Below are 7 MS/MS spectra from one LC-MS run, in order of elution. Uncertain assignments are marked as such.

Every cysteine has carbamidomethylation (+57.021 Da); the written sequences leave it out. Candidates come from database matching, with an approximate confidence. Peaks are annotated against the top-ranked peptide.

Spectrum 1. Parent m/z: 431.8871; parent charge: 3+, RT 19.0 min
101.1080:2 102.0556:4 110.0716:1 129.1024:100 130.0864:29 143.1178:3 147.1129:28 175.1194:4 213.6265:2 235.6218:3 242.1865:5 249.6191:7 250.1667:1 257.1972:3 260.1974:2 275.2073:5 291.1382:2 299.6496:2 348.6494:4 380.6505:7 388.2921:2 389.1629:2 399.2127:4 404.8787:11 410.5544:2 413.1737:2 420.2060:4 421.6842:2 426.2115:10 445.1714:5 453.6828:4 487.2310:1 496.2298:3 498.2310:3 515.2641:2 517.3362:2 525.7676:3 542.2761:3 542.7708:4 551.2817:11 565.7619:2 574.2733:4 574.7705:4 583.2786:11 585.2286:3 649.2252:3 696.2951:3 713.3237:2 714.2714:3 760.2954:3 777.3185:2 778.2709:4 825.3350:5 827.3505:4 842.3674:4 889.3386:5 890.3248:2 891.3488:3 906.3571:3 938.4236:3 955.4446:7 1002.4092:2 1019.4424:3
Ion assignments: no ion series assigned
Match: unidentified

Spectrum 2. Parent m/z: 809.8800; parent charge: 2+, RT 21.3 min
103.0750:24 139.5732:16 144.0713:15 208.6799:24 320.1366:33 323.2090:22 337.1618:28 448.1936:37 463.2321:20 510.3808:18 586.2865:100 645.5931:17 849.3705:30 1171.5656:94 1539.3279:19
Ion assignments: 320.1366: b3, 323.2090: internal-PPK, 337.1618: internal-HAQ, 448.1936: b4, 463.2321: y5, 586.2865: y12^2, 849.3705: y9, 1171.5656: y12
Match: [-17.0265]-QHAQPPKPSSDSSGGR - probable, 90%
Share of listed intensity explained: 73%; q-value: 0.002; Source protein: TBC domain-containing protein kinase-like protein (TBCK, Q8TEA7)

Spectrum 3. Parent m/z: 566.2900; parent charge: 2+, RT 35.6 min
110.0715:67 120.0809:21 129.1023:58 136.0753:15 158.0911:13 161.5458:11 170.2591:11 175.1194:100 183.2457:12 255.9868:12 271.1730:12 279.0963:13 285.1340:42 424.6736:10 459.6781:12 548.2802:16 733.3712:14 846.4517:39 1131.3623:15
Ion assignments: no ion series assigned
Match: none found

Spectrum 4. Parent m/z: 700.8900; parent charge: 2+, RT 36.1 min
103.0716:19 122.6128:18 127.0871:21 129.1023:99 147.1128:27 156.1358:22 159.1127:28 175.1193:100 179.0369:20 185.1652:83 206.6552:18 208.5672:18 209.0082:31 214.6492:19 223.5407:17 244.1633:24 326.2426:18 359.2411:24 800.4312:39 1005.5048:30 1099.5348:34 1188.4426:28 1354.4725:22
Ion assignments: no ion series assigned
Match: no reliable match

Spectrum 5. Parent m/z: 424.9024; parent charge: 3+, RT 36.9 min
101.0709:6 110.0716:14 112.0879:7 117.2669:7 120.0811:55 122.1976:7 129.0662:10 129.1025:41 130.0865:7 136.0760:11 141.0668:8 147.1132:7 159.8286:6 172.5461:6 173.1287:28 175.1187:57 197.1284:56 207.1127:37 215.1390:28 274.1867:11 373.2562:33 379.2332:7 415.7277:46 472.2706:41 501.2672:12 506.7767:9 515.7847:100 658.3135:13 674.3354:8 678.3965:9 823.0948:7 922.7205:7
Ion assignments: 112.0879: Imm-R-NH3, 175.1187: y1, 215.1390: a2, 274.1867: y2, 373.2562: y3, 415.7277: y7^2, 472.2706: y8^2, 506.7767: y9-H2O^2, 515.7847: y9^2
Match: ELSLREGDVVR - secure, 99%
Share of listed intensity explained: 47%; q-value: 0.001; Source protein: Guanine nucleotide exchange factor VAV2 (VAV2, P52735)

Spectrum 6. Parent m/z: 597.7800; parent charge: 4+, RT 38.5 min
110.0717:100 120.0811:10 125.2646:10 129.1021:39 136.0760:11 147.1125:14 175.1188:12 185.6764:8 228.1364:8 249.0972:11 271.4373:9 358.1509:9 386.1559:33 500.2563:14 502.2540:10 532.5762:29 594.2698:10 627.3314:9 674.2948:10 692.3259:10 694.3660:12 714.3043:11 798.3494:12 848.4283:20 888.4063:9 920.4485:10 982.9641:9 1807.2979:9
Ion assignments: no ion series assigned
Match: no reliable match

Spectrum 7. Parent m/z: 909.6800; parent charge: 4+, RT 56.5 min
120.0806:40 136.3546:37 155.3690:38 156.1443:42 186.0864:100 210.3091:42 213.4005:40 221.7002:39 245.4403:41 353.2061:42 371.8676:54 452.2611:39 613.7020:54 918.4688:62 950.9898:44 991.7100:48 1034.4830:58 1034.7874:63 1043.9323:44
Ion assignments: no ion series assigned
Match: unidentified

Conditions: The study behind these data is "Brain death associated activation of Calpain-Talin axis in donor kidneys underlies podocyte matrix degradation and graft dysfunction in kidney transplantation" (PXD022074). Sample organism: Homo sapiens. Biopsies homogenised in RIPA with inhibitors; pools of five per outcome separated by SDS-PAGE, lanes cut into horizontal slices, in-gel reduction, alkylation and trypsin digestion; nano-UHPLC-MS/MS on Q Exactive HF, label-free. Recorded for this sample: run type: fraction series; material: kidney cortex biopsy, pooled; fraction: gel slice 08. Proteolysis: trypsin. Data were collected on Q Exactive HF.